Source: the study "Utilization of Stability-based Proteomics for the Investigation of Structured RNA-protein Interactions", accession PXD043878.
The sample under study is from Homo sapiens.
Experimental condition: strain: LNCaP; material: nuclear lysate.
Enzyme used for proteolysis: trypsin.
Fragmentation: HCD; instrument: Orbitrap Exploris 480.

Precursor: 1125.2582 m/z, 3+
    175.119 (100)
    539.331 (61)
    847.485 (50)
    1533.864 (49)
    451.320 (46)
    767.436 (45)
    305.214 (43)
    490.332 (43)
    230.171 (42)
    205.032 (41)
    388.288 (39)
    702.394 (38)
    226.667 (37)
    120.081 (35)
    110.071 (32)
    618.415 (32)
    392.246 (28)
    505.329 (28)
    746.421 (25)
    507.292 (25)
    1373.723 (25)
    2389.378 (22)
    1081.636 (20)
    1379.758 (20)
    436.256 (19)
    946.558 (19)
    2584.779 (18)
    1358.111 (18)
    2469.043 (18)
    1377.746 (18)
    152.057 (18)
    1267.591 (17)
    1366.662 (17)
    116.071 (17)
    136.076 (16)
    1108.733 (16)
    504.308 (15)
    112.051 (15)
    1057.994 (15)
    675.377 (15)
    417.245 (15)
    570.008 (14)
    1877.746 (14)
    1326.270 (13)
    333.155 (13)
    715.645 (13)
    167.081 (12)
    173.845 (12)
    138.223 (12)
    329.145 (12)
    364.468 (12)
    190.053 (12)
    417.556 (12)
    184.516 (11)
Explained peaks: [(175.119, "y1"), (847.485, "b5"), (1533.864, "y10"), (767.436, "y10++"), (305.214, "cleaved tag"), (120.081, "F immonium"), (618.415, "b3"), (392.246, "b1"), (505.329, "b2"), (746.421, "y6"), (946.558, "b6"), (417.245, "y3"), (333.155, "QFG internal"), (329.145, "NDV internal")]
Peptide candidates:
#1 [TMTpro]-SLLNDVQFGQFGDDPK[TMTpro]EEVMVLER | probable, 90%
Mods: a TMTpro tag on the N-terminus and a TMTpro tag on K16
Molecular formula: C137[13C]14H239N33[15N]4O47S
Theoretical neutral mass: 3372.7521 Da
Precursor mass error: +0.2 ppm
Explained intensity: 36%
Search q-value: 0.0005
Residues whose order the peaks leave open: N4-D5, Q7-D14, P15-E18, V19-V21, L22-E23